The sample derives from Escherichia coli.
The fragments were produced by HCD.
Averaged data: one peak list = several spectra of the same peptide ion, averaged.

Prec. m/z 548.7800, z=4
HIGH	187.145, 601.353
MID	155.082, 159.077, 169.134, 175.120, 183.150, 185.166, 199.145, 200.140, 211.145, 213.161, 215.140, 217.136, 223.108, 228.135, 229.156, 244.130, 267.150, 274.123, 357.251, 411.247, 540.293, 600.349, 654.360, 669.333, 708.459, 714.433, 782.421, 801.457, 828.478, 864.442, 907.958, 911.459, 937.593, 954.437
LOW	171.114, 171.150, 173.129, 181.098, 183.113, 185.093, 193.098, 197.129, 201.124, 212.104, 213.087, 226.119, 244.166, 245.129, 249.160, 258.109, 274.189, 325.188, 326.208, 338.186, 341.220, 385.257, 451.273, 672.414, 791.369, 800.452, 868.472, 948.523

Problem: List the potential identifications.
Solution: TLYSSERPSFIELEEHVR
Estimated confidence: confident

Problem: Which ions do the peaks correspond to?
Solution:
187.145	a2+
215.140	b2+
175.120	y1+
669.333	y5+
907.958	y15++
782.421	y6+
911.459	y7+
540.293	y4+
864.442	y14++
411.247	y3+
197.129	b2-H2O+
274.189	y2+